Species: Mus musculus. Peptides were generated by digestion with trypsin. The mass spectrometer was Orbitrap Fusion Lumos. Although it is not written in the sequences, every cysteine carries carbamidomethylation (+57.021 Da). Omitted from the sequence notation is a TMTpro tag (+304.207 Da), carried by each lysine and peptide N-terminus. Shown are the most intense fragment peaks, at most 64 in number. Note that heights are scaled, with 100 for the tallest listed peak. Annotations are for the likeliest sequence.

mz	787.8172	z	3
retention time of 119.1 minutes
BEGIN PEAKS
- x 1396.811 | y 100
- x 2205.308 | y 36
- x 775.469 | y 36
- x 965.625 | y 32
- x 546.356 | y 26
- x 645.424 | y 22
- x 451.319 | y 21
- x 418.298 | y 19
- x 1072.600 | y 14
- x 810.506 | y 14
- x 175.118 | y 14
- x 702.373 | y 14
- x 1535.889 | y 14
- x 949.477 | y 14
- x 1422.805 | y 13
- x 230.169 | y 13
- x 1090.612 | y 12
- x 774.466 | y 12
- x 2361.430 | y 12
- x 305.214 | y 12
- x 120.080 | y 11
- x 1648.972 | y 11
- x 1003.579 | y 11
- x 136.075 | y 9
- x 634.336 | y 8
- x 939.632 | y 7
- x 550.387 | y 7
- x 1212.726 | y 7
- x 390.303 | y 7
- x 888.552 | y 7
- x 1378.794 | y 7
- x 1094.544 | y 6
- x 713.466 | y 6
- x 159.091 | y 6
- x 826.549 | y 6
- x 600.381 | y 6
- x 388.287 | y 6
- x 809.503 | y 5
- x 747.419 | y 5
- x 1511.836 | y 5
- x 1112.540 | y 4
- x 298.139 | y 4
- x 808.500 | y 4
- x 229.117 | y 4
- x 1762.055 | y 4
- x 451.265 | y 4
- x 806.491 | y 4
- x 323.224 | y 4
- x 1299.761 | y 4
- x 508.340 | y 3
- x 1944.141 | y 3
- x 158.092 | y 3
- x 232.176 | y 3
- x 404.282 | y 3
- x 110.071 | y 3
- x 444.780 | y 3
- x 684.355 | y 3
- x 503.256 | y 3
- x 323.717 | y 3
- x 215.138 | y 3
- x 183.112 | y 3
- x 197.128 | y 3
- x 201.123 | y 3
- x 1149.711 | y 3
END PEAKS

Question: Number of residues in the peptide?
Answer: Peptide length = 16 residues.

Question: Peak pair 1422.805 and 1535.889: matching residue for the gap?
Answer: With a residue mass of 113.084, leucine or isoleucine (L/I) matches the gap of 113.084.

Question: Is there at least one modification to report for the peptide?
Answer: None to report.

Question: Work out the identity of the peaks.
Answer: 175.118 = y1 +R; 600.381 = y5; 713.466 = y6 +L; 826.549 = y7 +L; 939.632 = y8 +L; 1212.726 = y11 +GSE; 1299.761 = y12 +S; 1396.811 = y13 +P; 1511.836 = y14 +D; 1944.141 = y15 +K; 418.298 = b1 +L; 965.625 = b3 +KD; 1149.711 = b5 +PS; 1422.805 = b8 +GSE; 1535.889 = b9 +L; 1648.972 = b10 +L; 1762.055 = b11 +L; 158.092 = y1-NH3; 1378.794 = y13-H2O; 747.419 = y14-H2O^2; 390.303 = a1; 2361.430 = parent; 305.214 = tag ion

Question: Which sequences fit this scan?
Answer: {"LKDPSGSELLLAILQR": 0.99}

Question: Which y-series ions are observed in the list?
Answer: y1, y5, y6, y7, y8, y11, y12, y13, y14 and y15.

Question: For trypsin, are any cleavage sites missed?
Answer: Number missed: 1, directly after K2.

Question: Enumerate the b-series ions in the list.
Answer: b1, b3, b5, b8, b9, b10 and b11.